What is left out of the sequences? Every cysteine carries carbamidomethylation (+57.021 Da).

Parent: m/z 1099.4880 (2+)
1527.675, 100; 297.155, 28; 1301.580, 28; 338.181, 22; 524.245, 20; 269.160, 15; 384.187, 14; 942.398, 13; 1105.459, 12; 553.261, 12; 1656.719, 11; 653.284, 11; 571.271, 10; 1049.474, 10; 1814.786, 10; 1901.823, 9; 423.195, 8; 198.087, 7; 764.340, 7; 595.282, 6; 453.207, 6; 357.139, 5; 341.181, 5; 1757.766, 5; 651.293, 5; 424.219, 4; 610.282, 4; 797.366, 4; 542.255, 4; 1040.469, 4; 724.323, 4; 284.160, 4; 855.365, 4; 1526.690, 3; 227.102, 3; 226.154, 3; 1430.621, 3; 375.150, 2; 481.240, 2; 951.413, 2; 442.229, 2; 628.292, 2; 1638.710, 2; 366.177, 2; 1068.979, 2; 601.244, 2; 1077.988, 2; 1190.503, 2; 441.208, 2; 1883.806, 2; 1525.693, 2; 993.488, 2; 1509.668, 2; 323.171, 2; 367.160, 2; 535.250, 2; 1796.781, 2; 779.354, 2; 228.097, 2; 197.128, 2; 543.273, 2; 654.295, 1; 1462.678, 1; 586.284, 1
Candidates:
1. [Carbamyl]-GPVSGTEPEPVYSMEAADYR - 0.99
Modified residues: carbamylation on the N-terminus
Molecular formula: C94H140N24O35S
Mass error: -0.9 ppm
Intensity explained: 86%
Bonds covered: 17 of 19
Residues the ladder does not order: P10-V11, Y19-R20
Labelled peaks: 197.128 is PV internal; 198.087 is b2; 227.102 is EP internal; 269.160 is a3; 284.160 is PVS internal; 297.155 is b3; 338.181 is y2; 341.181 is PVSG internal; 366.177 is b4-H2O; 375.150 is SGTE internal; 384.187 is b4; 423.195 is b5-H2O; 441.208 is b5; 442.229 is PVSGT internal; 453.207 is y3; 524.245 is y4; 542.255 is b6; 571.271 is PVSGTE internal; 586.284 is PEPVY internal; 595.282 is y5; 651.293 is y11++; 653.284 is b7-H2O; 724.323 is y6; 764.340 is y13++; 855.365 is y7; 942.398 is y8; 951.413 is y17++; 1040.469 is y19-H2O++; 1049.474 is y19++; 1105.459 is y9; 1301.580 is y11; 1430.621 is y12; 1509.668 is y13-H2O; 1527.675 is y13; 1638.710 is y14-H2O; 1656.719 is y14; 1757.766 is y15; 1796.781 is y16-H2O; 1814.786 is y16; 1883.806 is y17-H2O; 1901.823 is y17

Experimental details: Material from Homo sapiens was analysed. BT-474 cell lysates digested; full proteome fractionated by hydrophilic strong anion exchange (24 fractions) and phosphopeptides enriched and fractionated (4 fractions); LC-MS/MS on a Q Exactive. Sample details: strain: BT-474; material: cultured breast cancer cells; extract: full proteome, hydrophilic strong anion exchange fractionation; fraction: 20. Proteolytic enzyme: trypsin. Fragment ions were generated by HCD.